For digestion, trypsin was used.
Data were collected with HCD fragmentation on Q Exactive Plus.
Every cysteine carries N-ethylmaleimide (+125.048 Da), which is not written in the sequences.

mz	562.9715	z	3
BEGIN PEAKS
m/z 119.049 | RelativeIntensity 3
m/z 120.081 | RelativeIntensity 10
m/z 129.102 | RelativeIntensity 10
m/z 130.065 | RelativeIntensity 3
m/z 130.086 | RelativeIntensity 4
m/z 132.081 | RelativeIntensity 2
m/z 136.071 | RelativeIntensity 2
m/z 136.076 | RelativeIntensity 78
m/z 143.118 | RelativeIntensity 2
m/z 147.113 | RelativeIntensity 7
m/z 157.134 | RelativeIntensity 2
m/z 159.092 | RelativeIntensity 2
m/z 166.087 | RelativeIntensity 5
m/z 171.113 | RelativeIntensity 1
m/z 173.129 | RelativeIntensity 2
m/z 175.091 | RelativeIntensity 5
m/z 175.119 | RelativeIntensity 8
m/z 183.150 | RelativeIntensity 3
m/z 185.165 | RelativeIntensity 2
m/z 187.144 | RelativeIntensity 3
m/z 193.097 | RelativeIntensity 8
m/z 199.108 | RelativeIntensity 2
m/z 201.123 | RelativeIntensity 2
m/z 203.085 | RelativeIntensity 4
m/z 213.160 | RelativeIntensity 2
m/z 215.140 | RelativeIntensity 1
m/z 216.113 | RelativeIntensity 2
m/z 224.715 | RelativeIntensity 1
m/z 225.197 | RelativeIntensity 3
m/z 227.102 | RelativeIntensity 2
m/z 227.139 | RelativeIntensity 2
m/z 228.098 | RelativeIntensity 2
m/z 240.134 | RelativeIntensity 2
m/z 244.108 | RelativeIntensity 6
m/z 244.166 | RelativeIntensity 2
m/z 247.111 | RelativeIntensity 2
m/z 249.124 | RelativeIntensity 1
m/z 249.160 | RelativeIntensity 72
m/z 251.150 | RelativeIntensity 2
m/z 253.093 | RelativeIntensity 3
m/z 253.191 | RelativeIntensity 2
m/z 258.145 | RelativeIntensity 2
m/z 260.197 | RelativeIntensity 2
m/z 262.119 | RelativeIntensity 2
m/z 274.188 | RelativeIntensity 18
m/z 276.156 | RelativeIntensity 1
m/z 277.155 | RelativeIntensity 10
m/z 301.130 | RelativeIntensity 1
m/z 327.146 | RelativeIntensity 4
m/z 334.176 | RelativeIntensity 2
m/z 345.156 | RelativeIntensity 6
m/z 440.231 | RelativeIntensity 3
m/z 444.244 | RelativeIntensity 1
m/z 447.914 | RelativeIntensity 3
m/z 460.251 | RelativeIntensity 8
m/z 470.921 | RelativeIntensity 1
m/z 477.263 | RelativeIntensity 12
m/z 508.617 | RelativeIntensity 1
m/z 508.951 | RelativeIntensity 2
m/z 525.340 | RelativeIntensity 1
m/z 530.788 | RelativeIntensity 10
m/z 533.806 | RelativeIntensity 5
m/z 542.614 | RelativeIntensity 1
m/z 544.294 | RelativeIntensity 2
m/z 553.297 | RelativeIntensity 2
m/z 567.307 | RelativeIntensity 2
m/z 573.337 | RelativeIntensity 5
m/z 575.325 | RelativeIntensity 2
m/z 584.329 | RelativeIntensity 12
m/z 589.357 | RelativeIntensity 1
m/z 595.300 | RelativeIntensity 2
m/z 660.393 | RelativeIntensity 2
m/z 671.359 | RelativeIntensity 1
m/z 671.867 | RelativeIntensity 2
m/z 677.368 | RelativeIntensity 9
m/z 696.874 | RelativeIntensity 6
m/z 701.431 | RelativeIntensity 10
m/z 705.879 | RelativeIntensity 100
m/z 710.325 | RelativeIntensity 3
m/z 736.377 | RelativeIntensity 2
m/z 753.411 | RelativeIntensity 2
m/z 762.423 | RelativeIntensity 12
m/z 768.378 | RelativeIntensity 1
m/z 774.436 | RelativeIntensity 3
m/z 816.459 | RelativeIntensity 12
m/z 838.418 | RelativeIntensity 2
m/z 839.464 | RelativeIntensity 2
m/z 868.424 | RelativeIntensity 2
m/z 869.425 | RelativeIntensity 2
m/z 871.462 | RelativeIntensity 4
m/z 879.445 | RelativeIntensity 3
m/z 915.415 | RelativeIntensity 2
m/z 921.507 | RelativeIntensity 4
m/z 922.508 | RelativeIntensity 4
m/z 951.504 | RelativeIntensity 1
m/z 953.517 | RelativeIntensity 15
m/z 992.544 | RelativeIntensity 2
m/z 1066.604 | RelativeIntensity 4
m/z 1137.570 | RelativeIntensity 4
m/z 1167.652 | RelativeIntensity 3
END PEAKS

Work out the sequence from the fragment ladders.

Neutral mass 1685.893 Da (precursor m/z 562.9715, 3+).

In the y series, reading runs from the C-terminus and begins at water plus a proton (19.018):
y1 175.119: +156.101 = R
y2 274.188: +99.069 = V
y ion 460.251: +186.063 = a gap, perhaps W, or A + D, or E + G
y ion 573.337: +113.086 = L/I
y ion 701.431: +128.094 = K
y ion 816.459: +115.028 = D
y ion 953.517: +137.058 = H
y ion 1066.604: +113.087 = L/I
y ion 1167.652: +101.048 = T
Interval from the last y ion to the full peptide (MH+): 519.25 = a gap, left open

Reading the b ions from the N-terminus, with a proton (1.007) as the start:
b2 277.155: +276.148 = a gap, perhaps L/I + Y
b3 334.176: +57.021 = G

From b 334.176, y 1167.652 and the neutral mass: 186.08 = W

From these steps alone: <276.148>GWTLHDKL<186.063>VR. L is written for L/I.

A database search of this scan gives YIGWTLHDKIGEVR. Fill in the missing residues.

276.148 Da is YI, whose residues add up to 276.147.
186.063 Da is GE, whose residues add up to 186.064.
Its calculated mass is 1685.889 Da, and the precursor gives 1685.893.

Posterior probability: 99%
Explained peaks:
Imm-Y	136.076
int(IG-CO)	143.118
Imm-W	159.092
int(IG)	171.113
y1+	175.119
int(TL-CO)	187.144
int(TL)	215.140
int(GW-CO)	216.113
int(GW)	244.108
a2+	249.160
int(LH)	251.150
int(HD)	253.093
y2+	274.188
b2+	277.155
int(GWT-H2O)	327.146
b3+	334.176
int(GWT)	345.156
y4+	460.251
y12+++	470.921
y8++	477.263
y13+++	508.617
y13+++ iso1	508.951
y9++	533.806
y5+	573.337
y10-H2O++	575.325
y10++	584.329
y11++	677.368
y12-H2O++	696.874
y6+	701.431
y12++	705.879
y13-H2O++	753.411
y13++	762.423
y7+	816.459
y8+	953.517
y9+	1066.604
y10+	1167.652